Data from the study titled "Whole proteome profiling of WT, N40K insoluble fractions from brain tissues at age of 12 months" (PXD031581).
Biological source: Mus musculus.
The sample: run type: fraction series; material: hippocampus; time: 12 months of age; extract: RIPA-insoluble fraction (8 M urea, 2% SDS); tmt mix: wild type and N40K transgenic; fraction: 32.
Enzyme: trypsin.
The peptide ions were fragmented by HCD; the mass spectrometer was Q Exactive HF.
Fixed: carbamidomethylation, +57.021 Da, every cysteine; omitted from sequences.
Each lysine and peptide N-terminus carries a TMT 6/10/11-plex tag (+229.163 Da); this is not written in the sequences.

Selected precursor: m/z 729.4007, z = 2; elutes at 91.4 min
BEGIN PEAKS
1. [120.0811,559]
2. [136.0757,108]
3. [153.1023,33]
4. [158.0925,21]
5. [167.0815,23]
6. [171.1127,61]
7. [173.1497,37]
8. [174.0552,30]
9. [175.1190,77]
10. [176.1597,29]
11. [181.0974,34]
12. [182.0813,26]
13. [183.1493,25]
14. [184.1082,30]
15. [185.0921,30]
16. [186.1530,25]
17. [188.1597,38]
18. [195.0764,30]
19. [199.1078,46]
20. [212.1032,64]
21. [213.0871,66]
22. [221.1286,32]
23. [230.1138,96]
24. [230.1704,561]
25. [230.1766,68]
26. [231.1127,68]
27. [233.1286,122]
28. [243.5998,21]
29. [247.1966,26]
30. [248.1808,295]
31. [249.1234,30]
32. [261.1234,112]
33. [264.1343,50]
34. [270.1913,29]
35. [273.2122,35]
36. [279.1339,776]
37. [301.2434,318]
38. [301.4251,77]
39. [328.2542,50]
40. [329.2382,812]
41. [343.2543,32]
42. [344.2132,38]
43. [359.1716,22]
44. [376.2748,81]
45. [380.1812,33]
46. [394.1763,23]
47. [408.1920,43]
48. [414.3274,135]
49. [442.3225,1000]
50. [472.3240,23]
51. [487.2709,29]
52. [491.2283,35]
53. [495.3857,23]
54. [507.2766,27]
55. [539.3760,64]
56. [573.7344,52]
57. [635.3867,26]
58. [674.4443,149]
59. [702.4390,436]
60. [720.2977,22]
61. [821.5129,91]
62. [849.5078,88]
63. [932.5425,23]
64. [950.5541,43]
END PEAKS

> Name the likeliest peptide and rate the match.
VIPYFTQTPY (0.99)

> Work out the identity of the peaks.
120.0811 is F immonium; 136.0757 is Y immonium; 171.1127 is TP-CO internal; 181.0974 is TP-H2O internal; 182.0813 is y1; 199.1078 is TP internal; 212.1032 is TQ-H2O internal; 221.1286 is FT-CO internal; 230.1138 is TQ internal; 230.1704 is whole tag; 231.1127 is FT-H2O internal; 249.1234 is FT internal; 261.1234 is y2-H2O; 279.1339 is y2; 301.2434 is a1; 329.2382 is b1; 380.1812 is y3; 408.1920 is PYF internal; 414.3274 is a2; 442.3225 is b2; 539.3760 is b3; 674.4443 is a4; 702.4390 is b4; 821.5129 is a5; 849.5078 is b5; 932.5425 is b6-H2O; 950.5541 is b6

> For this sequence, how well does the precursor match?
Calculation gives m/z 729.3975, hence an error of +4.3 ppm.

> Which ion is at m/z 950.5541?
mz=950.5541; ion=b6; description=the first 6 residues (VIPYFT), charge 1+